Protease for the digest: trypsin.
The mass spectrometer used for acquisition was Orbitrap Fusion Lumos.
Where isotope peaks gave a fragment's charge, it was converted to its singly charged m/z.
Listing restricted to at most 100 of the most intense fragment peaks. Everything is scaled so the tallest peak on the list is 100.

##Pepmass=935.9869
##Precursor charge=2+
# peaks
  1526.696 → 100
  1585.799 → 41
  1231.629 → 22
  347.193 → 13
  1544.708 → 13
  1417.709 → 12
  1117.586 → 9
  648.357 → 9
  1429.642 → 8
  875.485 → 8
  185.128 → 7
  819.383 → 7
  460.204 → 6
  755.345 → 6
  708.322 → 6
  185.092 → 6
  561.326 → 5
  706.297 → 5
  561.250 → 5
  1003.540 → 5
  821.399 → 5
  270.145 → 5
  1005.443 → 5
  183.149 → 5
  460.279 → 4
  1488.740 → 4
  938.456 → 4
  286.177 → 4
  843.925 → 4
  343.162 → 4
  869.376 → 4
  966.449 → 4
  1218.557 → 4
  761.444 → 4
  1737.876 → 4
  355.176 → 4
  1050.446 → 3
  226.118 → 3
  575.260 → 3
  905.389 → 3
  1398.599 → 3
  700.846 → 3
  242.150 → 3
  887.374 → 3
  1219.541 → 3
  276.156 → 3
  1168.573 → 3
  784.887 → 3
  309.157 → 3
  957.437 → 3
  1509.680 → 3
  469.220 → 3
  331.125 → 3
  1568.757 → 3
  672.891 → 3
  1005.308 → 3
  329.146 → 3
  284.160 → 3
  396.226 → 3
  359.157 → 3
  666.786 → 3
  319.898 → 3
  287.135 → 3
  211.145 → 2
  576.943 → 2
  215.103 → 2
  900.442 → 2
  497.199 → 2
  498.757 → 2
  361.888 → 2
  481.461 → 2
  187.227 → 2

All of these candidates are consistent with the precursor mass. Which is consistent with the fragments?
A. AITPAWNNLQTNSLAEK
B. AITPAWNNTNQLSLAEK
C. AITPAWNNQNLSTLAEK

Best fit: C

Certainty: 99%
Identified fragments:
- 185.128: b2
- 270.145: int TPA
- 276.156: y2
- 286.177: b3
- 347.193: y3
- 355.176: int PAW
- 460.279: y4
- 469.220: int PAWN
- 561.326: y5
- 648.357: y6
- 700.846: y12-NH3^2+
- 761.444: y7
- 784.887: y14-NH3^2+
- 843.925: y15^2+
- 875.485: y8
- 1003.540: y9
- 1117.586: y10
- 1231.629: y11
- 1417.709: y12
- 1488.740: y13
- 1585.799: y14